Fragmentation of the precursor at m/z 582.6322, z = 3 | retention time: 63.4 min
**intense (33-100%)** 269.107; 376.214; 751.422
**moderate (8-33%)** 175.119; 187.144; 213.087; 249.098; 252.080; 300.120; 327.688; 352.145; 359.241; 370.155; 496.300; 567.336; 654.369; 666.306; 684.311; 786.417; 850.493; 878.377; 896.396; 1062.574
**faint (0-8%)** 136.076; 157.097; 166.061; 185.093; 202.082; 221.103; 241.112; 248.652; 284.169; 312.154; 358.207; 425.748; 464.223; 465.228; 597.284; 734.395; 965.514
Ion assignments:
175.119 y1 +R
359.241 y3 +AI
496.300 y4 +H
248.652 y4++
567.336 y5 +A
284.169 y5++
654.369 y6 +S
327.688 y6++
751.422 y7 +P
376.214 y7++
850.493 y8 +V
425.748 y8++
965.514 y9 +D
1062.574 y10 +P
269.107 b2 +MH
370.155 b3 +T
597.284 b5 +IN
684.311 b6 +S
896.396 b8 +PD
734.395 y7-NH3
352.145 b3-H2O
465.228 b4-H2O
666.306 b6-H2O
878.377 b8-H2O
241.112 a2
157.097 internal SP-CO
185.093 internal SP
202.082 internal NS
213.087 internal PD
300.120 internal SPD
312.154 internal PDV
464.223 internal PSAHA
Candidate: MHTINSPDVPSAHAIR
Assignment confidence: 99%
Modified residues: none
Chemical formula: C74H120N24O23S
Precursor mass error: +3.9 ppm
Explained intensity: 88%
Bond coverage: 12 of 15
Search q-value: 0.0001
Protein match: Probable galaptin lec-8 (lec-8, Q09610)
Location: 1-16
Observed mass: 1744.875 Da
Residues the ladder does not order: M1-H2, I4-N5, A14-I15

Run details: Species listed for the study: Caenorhabditis elegans and Homo sapiens. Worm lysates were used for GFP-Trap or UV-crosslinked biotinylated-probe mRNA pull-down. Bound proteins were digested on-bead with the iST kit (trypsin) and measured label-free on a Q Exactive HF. The digestion used trypsin. The mass spectrometer used was Q Exactive HF, with HCD as the fragmentation method.